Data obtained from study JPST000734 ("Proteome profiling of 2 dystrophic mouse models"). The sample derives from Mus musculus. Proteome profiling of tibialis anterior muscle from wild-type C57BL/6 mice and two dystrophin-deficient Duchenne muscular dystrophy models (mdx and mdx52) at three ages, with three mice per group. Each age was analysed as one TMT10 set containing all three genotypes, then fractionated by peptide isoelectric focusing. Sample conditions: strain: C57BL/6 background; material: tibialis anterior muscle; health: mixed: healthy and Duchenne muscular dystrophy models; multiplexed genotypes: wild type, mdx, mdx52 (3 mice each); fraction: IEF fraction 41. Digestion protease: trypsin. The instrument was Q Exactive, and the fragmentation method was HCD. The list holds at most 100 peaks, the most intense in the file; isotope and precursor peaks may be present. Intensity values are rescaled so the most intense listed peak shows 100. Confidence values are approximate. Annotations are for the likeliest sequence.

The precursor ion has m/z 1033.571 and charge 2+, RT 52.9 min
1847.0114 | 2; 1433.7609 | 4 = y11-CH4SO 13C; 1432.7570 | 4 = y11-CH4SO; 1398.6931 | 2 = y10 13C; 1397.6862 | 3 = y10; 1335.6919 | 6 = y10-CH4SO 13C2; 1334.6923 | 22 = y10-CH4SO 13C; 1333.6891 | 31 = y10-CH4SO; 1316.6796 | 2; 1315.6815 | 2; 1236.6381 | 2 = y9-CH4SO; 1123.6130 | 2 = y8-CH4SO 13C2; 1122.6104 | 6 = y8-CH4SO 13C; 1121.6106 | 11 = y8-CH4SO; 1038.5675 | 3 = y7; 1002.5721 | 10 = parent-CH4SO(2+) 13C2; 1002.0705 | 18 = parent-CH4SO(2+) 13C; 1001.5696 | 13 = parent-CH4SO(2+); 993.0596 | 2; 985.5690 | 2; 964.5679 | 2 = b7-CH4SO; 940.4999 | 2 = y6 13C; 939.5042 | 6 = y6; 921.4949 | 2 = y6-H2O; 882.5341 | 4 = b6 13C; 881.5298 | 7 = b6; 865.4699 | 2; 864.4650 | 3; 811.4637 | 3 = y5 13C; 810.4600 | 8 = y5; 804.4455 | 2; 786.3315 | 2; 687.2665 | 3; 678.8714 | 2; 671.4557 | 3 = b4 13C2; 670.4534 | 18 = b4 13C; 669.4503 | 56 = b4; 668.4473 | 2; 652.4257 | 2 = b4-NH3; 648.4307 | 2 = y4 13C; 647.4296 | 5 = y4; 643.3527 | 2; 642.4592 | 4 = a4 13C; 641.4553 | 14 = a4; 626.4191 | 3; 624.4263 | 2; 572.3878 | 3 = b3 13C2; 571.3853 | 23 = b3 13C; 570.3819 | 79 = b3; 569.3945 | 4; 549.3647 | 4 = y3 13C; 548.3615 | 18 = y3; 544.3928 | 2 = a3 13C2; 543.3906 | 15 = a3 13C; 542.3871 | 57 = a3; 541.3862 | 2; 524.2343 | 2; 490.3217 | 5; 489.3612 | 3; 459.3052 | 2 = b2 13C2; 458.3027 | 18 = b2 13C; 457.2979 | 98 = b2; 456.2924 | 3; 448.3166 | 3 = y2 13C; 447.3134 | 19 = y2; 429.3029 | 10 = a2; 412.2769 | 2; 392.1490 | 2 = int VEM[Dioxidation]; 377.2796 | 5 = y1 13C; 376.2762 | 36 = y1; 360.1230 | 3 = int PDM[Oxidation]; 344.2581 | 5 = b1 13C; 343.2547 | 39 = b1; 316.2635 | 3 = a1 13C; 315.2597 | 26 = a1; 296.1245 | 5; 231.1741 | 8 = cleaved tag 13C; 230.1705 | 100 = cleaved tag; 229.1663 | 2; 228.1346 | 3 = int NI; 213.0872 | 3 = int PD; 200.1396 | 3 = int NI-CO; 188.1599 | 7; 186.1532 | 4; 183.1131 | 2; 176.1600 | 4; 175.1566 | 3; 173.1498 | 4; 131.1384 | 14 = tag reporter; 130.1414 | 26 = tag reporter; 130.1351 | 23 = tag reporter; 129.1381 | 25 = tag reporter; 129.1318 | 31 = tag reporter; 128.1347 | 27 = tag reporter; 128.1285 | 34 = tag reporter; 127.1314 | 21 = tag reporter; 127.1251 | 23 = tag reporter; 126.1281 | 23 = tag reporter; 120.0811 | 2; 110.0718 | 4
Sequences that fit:
1. [TMT6plex]-INIVPDM[Oxidation]VEM[Dioxidation]VTAK[TMT6plex]: 90%
Chemical formula: C84[13C]8H158N18[15N]2O28S2
Matched intensity: 92%
Backbone bonds with an ion: 12 of 13
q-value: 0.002
Organism: Mus musculus
Precursor neutral mass: 2065.127 Da